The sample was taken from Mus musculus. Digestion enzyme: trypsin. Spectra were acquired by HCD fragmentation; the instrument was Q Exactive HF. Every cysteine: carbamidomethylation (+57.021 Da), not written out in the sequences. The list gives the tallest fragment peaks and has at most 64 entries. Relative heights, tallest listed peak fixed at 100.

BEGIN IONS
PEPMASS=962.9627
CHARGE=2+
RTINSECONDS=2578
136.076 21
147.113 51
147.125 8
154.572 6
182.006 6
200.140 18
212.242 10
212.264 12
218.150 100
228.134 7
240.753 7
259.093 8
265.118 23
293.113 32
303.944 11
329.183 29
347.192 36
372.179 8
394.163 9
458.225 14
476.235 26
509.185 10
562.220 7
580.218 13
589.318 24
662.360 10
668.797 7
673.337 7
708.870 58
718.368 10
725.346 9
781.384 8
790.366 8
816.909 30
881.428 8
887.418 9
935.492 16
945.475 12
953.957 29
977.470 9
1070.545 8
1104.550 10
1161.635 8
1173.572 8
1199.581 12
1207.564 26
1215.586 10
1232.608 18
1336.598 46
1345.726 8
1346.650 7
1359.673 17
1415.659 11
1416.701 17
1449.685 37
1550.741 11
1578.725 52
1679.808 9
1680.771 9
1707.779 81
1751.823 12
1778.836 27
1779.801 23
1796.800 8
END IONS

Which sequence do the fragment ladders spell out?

Precursor at m/z 962.9627 and 2+, hence neutral mass 1923.911 Da.

y series, read from the C-terminus, beginning at water plus a proton (19.018):
y1 147.113: +128.095 = K
y2 218.150: +71.037 = A
y3 347.192: +129.042 = E
y4 476.235: +129.043 = E
y5 589.318: +113.083 = L/I
y6 718.368: +129.050 = E
y? 1104.550: +386.182 = an unassigned stretch
y? 1232.608: +128.058 = Q
The gap from the last y ion to the whole peptide (MH+) is 692.31, which corresponds to an unassigned stretch

Here is the b series, read from the N-terminus and starting from a proton (1.007):
b2 293.113: +292.106 = perhaps E + Y (order unknown)
b3 394.163: +101.050 = T
b4 509.185: +115.022 = D
b5 580.218: +71.033 = A
b? 977.470: +397.252 = an unassigned stretch
b? 1207.564: +230.094 = perhaps E + T, or M + V (order unknown)
b? 1336.598: +129.034 = E
b? 1449.685: +113.087 = L/I
b? 1578.725: +129.040 = E
b? 1707.779: +129.054 = E
Subtracting water and the last b ion from MH+: 199.13 = perhaps A + K (order unknown)

From b 580.218, y 1232.608 and the neutral mass: 113.10 = L/I
From b 977.470, y 1104.550 and the neutral mass: 156.09 = R

Result: (292.106 Da)TDALQR(230.094 Da)ELEEAK, incomplete where a mass is shown. Read L as L or I.

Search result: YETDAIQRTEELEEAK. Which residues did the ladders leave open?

Gap 292.106 -> YE (292.106)
Gap 230.094 -> TE (230.090)
Peptide mass: 1923.906 Da (calculated).

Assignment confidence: confident
Fragment matches: 147.11 y1; 218.15 y2; 347.19 y3; 476.24 y4; 589.32 y5; 718.37 y6; 1104.55 y9; 1232.61 y10; 708.87 y12 2+; 816.91 y14 2+; 881.43 y15 2+; 293.11 b2; 394.16 b3; 509.19 b4; 580.22 b5; 977.47 b8; 1207.56 b10; 1336.60 b11; 668.80 b11 2+; 1449.69 b12; 725.35 b12 2+; 1578.73 b13; 1707.78 b14; 200.14 y2-H2O; 329.18 y3-H2O; 458.23 y4-H2O; 1215.59 y10-NH3; 562.22 b5-H2O; 265.12 a2; 1550.74 a13; 953.96 precursor-H2O 2+; 259.09 internal-EE; 372.18 internal-EEL; 136.08 Y immonium